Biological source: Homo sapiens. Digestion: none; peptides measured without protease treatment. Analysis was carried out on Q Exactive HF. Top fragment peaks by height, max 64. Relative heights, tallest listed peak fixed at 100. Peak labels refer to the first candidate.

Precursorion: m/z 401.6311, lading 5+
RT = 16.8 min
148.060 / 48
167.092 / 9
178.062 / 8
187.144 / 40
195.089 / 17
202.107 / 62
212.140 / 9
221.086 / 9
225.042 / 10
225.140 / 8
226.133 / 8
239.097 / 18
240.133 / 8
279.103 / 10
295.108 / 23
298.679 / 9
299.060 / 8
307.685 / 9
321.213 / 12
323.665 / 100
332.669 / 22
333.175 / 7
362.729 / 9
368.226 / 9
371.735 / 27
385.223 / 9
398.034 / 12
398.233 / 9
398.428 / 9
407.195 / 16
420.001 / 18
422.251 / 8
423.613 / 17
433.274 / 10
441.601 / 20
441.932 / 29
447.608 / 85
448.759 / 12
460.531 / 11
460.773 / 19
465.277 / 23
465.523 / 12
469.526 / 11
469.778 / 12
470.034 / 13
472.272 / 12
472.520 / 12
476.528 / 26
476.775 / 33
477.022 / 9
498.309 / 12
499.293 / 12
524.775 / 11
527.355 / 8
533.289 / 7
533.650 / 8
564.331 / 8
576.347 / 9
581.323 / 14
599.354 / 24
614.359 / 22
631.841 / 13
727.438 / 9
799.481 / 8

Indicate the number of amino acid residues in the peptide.
Length: 16 residues.

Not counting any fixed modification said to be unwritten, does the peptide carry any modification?
The answer is no.

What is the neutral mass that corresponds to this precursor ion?
A neutral mass of 2003.119 Da follows from (m/z − 1.00728) × 5.

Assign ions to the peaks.
- 148.060: y1
- 279.103: y2
- 407.195: y3
- 332.669: y5²⁺
- 524.775: y8²⁺
- 581.323: y9²⁺
- 631.841: y10²⁺
- 614.359: b5
- 307.685: b5²⁺
- 371.735: b6²⁺
- 422.251: b7²⁺
- 447.608: b11³⁺
- 799.481: b13²⁺
- 323.665: y5-H2O²⁺
- 298.679: b5-H2O²⁺
- 362.729: b6-H2O²⁺
- 187.144: a2
- 398.034: p-H2O⁵⁺
- 398.233: p-NH3⁵⁺

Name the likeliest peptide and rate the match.
TLRKDKTLLRDEKKME
Estimated probability: 99%

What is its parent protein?
Talin-1 (TLN1, Q9Y490), residues 144 to 159.

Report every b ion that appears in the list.
b5, b6, b7, b11 and b13.